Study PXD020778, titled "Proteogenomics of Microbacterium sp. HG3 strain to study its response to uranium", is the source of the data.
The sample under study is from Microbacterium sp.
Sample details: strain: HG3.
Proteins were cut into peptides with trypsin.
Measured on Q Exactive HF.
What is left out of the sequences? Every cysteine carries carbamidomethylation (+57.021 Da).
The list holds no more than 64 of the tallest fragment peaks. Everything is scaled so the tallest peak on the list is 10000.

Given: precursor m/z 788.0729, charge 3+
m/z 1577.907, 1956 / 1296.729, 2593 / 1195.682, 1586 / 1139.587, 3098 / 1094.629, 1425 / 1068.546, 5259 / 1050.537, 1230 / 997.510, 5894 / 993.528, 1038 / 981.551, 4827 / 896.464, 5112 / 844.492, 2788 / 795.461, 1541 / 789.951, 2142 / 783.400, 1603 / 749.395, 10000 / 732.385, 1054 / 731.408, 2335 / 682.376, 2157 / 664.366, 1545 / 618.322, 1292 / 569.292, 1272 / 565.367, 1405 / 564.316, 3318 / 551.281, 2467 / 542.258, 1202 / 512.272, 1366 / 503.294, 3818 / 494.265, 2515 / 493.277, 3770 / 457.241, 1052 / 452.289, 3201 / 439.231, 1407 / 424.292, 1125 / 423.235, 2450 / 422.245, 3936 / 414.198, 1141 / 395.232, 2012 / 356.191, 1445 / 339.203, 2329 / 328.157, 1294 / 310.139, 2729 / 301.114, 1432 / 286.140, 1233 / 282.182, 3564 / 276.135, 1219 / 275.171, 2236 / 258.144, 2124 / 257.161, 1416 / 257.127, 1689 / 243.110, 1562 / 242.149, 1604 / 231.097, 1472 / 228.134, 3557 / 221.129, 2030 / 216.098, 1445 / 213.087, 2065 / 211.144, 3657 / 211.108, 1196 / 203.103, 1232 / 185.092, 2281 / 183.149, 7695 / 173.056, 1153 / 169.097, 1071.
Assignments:
y2 +QK 275.171
y4 +AF 493.277
y5 +A 564.316
y7 +GQ 749.395
y8 +F 896.464
y9 +T 997.510
y10 +A 1068.546
y11 +A 1139.587
b2 +ET 231.097
b5 +PIA 512.272
b6 +G 569.292
b7 +I 682.376
b8 +L 795.461
y2-H2O 257.161
y2-NH3 258.144
y10-H2O 1050.537
b2-H2O 213.087
b3-H2O 310.139
b5-H2O 494.265
b6-H2O 551.281
b7-H2O 664.366
a2 203.103
internal GD 173.056
internal PI-CO 183.149
internal PI 211.144
internal IAG 242.149
internal FQ 276.135
internal PIA 282.182
internal LGD 286.140
internal GDQ 301.114
internal PIAG 339.203
internal LGDQ 414.198
internal PIAGI 452.289
internal PIAGIL 565.367
Proposed peptide: ETPIAGILGDQQAATFGQAAFQK, 0.99
Modified residues: none
Chemical formula: C105H164N28O34
Error: +0.2 ppm
Explained intensity: 61%
Bonds covered: 13 of 22
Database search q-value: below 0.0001
Order not shown by the fragments: E1-T2, P3-A5, G9-Q12, G17-Q18, A20-F21, Q22-K23
Probable co-eluting peptide: LNQTLNTPALTTLHLLDSQLR/3 at m/z 788.11, with b2 228.134, b3 356.191, b4 457.241, y4 503.294, y5 618.322, y6 731.408, y7 844.492, y8 981.551, y9 1094.629, y10 1195.682, y11 1296.729, y14 1577.907